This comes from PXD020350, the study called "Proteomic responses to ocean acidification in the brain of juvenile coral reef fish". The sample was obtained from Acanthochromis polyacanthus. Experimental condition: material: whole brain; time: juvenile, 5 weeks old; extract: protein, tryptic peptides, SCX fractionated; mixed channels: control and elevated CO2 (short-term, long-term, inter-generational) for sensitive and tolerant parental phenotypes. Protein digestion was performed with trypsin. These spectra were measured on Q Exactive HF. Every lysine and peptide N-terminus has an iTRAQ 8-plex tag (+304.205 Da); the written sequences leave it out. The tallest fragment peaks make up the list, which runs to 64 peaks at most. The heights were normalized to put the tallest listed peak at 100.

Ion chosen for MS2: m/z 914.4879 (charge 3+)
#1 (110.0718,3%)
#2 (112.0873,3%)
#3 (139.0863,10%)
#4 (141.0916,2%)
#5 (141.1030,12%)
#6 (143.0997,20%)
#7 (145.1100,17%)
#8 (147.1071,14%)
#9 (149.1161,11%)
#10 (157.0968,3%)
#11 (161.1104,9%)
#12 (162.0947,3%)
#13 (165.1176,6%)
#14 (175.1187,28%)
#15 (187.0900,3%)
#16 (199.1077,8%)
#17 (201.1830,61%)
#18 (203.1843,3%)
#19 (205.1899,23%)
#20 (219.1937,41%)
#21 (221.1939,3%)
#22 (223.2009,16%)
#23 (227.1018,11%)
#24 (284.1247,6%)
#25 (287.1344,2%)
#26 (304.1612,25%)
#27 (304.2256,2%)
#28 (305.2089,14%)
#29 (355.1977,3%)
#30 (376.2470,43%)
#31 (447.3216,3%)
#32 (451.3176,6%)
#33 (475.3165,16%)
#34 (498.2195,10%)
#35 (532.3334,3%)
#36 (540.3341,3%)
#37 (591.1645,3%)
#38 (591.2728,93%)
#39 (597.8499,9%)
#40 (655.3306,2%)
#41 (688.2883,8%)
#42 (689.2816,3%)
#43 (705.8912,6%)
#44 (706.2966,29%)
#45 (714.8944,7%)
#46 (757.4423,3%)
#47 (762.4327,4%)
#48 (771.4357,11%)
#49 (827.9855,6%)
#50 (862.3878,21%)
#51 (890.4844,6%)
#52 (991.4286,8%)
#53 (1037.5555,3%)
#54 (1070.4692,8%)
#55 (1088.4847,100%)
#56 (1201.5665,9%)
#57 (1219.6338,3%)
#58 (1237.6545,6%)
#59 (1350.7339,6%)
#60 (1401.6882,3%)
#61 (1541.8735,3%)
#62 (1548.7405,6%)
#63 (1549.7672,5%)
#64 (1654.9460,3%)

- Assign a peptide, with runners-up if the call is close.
  AVGKDDFSLIPEGVNGTEER [99%]

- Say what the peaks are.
  m/z 112.0873: imm(R-NH3)
m/z 175.1187: y1
m/z 284.1247: internal PEG
m/z 287.1344: y2-NH3
m/z 304.1612: y2
m/z 305.2089: whole tag
m/z 376.2470: b1
m/z 447.3216: a2
m/z 475.3165: b2
m/z 532.3334: b3
m/z 540.3341: b5++
m/z 591.2728: y5
m/z 597.8499: b6++
m/z 688.2883: y6-NH3
m/z 705.8912: b8-H2O++
m/z 714.8944: b8++
m/z 762.4327: b9-H2O++
m/z 771.4357: b9++
m/z 827.9855: b10++
m/z 1070.4692: y10-NH3
m/z 1219.6338: b18++
m/z 1541.8735: b9
m/z 1654.9460: b10